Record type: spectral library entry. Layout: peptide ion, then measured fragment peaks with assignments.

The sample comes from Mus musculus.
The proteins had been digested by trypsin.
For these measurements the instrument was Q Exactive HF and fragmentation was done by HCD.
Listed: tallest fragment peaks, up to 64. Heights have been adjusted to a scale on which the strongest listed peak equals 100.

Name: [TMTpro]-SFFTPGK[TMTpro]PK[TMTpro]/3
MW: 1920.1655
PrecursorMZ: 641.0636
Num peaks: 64
120.081 10 immonium F
136.062 3
136.076 6
159.092 7
173.150 3
175.119 5
179.170 3
230.170 28
232.177 7
233.180 13
248.194 3
267.149 3
305.214 28 intact tag
323.225 11
364.251 4 a1+
374.235 4
387.237 3
388.288 25
392.246 24 b1+
451.320 22 y1+
490.330 3 int(GK[TMTpro])
491.296 3
511.320 6 a2+
518.326 4
521.305 4 b2-H2O+
530.363 8 y2-H2O+
539.315 21 b2+
547.370 5
548.373 100 y2+
559.391 5
566.347 5
567.879 21 y5++
587.384 22 int(PGK[TMTpro])
592.327 10
618.401 3 y6++
658.389 12 a3+
673.411 4
686.384 29 b3+
687.408 4 b7++
688.434 5 int(TPGK[TMTpro])
743.405 8
759.437 7 a4+
769.420 7 b4-H2O+
787.432 28 b4+
830.539 3
881.021 4
883.030 5
884.032 6
905.583 3
958.532 6
973.614 6
974.614 12
977.625 6
978.629 10
1023.505 4
1037.693 3 y4+
1134.750 13 y5+
1212.671 4
1213.673 4
1217.682 3
1218.690 4
1600.894 6
1608.928 4
1610.935 6
Confidence: very strong

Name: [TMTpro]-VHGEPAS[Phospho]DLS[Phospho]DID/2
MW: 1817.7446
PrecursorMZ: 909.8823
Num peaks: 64
136.062 8
138.055 3
141.102 4 int(PA-CO)
152.057 6
169.097 3 int(PA)
195.088 4 int(HG)
201.124 5
227.103 7 int(EP)
230.170 13
238.119 6
248.194 5
270.145 6
271.175 7
281.161 5
284.124 4 int(GEP)
298.140 14 int(EPA)
299.685 8
305.215 23 intact tag
306.120 4 int(HGE-H2O)
322.241 6
323.225 5
324.130 8 int(HGE)
335.135 4
350.209 5
353.146 42
364.207 14
376.288 30 a1+
388.288 7
404.283 79 b1+
412.733 12
413.166 4
438.235 4
448.251 6 b6++
451.122 4 int(PAS[Phospho]D)
451.320 16
464.178 8
466.230 9
482.189 13
482.763 4 b7-H3PO4++
483.256 4
510.183 4
513.347 15 a2+
531.272 6
535.251 7
540.276 17 b8-H3PO4++
541.342 37 b2+
548.373 4
578.293 5
580.364 4
596.818 5 b9-H3PO4++
598.364 26 b3+
604.273 5
631.328 4
632.268 10
650.279 41
679.836 4
688.843 19
699.412 31 a4+
727.406 100 b4+
735.369 6
763.363 4
895.496 4 b6+
896.400 7
1079.545 4 b8-H3PO4+
Confidence: very strong